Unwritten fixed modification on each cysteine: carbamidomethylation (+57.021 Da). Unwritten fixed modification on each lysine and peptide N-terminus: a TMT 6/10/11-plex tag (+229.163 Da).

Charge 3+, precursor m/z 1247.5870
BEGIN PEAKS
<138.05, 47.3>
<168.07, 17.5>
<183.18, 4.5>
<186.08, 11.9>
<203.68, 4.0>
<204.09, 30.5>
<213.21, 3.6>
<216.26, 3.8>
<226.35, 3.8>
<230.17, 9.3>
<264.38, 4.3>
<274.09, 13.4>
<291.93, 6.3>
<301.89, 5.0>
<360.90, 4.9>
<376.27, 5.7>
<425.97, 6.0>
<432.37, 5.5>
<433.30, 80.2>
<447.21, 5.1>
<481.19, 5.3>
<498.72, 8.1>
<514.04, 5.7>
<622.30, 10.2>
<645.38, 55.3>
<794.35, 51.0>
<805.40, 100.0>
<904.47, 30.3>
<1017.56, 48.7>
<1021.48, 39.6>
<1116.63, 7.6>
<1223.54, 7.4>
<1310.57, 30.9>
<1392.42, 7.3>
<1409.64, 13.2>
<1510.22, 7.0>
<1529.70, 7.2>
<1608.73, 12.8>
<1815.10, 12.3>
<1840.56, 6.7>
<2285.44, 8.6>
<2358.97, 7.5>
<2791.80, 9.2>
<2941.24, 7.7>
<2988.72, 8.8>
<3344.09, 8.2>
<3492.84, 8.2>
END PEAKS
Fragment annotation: 376.27 (y1+), 433.30 (y2+), 645.38 (y4+), 805.40 (y5+), 904.47 (y6+), 1017.56 (y7+), 1116.63 (y8+), 622.30 (b3+), 794.35 (b5+), 1021.48 (b7+), 1223.54 (b9+), 1310.57 (b10+), 1409.64 (b11+), 1608.73 (b13+), 230.17 (intact tag)
Interpretation: NYDGDVQSDSVAQGYGSLGM(ox)M(ox)TSVLVCPDGK, 90%
Modifications: oxidation on M20 and oxidation on M21 | Elemental formula: C151[13C]8H252N38[15N]2O57S3 | Calculated mass: 3739.7421 Da | Error: -0.8 ppm | Intensity explained: 63% | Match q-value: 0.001 | Taxon: Homo sapiens | Neutral mass: 3739.739 Da | Residues the ladder does not order: N1-D3, G4-D5, V6-Q7, S8-D9, A12-Q13, G14-S23, P28-D29

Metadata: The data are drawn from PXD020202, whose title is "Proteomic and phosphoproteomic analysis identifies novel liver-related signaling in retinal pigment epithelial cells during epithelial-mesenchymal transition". Derived from Homo sapiens. Sample details: strain: hiPSC-derived retinal pigment epithelium (from IMR-90 fibroblast iPSCs); material: cells. Peptides were produced with trypsin as the protease. Spectra were acquired on Q Exactive. Processing: isotope clusters collapsed and converted to charge 1; other peaks left as measured.